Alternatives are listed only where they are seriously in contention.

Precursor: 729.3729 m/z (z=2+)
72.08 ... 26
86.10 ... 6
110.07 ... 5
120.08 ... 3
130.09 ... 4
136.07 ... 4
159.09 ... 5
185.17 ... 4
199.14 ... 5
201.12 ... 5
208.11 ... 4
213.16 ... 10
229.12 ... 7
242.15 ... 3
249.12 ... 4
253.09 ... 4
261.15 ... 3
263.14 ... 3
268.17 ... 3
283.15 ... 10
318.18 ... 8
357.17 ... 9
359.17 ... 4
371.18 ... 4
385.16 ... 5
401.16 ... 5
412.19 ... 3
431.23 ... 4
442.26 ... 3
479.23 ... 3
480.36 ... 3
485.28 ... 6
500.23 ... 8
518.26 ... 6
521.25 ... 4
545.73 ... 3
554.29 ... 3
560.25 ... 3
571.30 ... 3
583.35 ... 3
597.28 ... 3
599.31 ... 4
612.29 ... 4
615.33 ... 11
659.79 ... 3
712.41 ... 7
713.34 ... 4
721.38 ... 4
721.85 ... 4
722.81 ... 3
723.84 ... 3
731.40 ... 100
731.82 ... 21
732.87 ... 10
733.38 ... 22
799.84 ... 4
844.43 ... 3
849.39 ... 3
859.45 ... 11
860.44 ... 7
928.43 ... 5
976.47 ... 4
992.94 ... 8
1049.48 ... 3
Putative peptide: VEGDVVGAYLHGNK
Estimated probability: 90%
Lower-ranked matches: none in contention
Modified residues: none | Calculated monoisotopic mass: 1456.7310 Da | Bonds covered: 7 of 13 | Observed mass: 1456.731 Da
Annotated peaks: y2 +NK at 261.15 | y3 +G at 318.18 | y6 +YLH at 731.40 | y8 +GA at 859.45 | y12 2+ at 615.33 | b2 +VE at 229.12 | b4 +GD at 401.16 | b5 +V at 500.23 | b6 +V at 599.31 | y1-NH3 at 130.09 | a2 at 201.12 | int VV at 199.14 | imm V at 72.08 | imm L/I at 86.10 | imm H at 110.07 | imm Y at 136.07

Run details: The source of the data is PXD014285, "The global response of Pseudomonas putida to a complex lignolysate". The sample analysed here came from Pseudomonas putida KT2440. Cell pellet proteins extracted, quantified by BioRad DC assay, reduced, alkylated, trypsin digested; 20 ug peptides analysed on Agilent 1290 UHPLC coupled to 6550 iFunnel Q-TOF. Sample conditions: strain: KT2440; material: cell pellet; time: 10 hours. Protease for the digest: trypsin. Instrument for these spectra: 6550 iFunnel Q-TOF LC/MS.